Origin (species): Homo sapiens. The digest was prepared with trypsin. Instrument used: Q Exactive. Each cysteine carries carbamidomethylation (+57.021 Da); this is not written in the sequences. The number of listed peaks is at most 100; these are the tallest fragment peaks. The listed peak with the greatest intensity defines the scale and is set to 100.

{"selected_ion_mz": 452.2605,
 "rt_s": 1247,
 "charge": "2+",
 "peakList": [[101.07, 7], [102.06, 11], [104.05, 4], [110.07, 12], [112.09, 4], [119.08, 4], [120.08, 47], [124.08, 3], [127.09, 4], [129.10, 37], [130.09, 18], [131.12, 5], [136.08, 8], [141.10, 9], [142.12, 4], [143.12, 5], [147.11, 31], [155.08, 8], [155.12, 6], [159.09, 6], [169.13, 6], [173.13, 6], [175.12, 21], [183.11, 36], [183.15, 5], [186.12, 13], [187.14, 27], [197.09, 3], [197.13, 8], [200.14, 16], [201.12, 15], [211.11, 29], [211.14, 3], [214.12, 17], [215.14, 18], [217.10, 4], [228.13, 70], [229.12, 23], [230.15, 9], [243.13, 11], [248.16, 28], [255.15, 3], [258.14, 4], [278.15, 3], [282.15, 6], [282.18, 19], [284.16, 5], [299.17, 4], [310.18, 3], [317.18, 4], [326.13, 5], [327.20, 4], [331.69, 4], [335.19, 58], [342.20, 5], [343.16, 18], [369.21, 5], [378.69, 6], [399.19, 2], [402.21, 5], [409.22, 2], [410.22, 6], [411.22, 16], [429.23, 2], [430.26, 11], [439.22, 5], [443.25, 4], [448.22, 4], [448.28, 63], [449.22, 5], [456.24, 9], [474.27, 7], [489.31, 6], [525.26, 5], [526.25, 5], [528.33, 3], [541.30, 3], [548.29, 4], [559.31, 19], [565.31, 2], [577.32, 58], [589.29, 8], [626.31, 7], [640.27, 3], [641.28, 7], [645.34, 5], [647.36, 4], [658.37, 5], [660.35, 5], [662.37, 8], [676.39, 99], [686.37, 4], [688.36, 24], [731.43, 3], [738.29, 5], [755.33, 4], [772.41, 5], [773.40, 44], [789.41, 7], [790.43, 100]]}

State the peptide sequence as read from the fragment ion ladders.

Precursor neutral mass is 902.506 Da (m/z 452.2605, charge state 2+).

Beginning at water plus a proton (19.018), read the y ions from the C-terminus:
y1 147.11: +128.09 = K
y2 248.16: +101.05 = T
y3 335.19: +87.03 = S
y4 448.28: +113.09 = L/I
y5 577.32: +129.04 = E
y6 676.39: +99.07 = V
y7 790.43: +114.04 = N
Subtract the last y ion from the whole peptide (MH+): 113.08 = L/I

Take a proton (1.007) as the start and read the b series from the N-terminus:
b2 228.13: +227.12 = perhaps A + R, or L/I + N, or Q + V (order unknown)
b3 327.20: +99.07 = V
b4 456.24: +129.04 = E

INVELSTK, calculated mass 902.507 Da, is the peptide that was matched. The ladders do not distinguish L from I.

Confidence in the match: 0.99
Ion assignments: immonium E at 102.06; y1-H2O at 129.10; y1-NH3 at 130.09; y1 at 147.11; internal-LS-CO at 173.13; internal-LS-H2O at 183.11; internal-NV-CO at 186.12; a2 at 200.14; internal-LS at 201.12; b2-NH3 at 211.11; internal-NV at 214.12; internal-EL-CO at 215.14; b2 at 228.13; internal-VE at 229.12; y2-H2O at 230.15; internal-EL at 243.13; y2 at 248.16; b3-NH3 at 310.18; y3-H2O at 317.18; b3 at 327.20; y3 at 335.19; internal-VEL at 342.20; internal-NVE at 343.16; internal-VELS at 429.23; y4-H2O at 430.26; b4-NH3 at 439.22; parent-H2O^2 at 443.25; y4 at 448.28; b4 at 456.24; y5-H2O at 559.31; y5 at 577.32; y6-H2O at 658.37; y6 at 676.39; y7-NH3 at 773.40; y7 at 790.43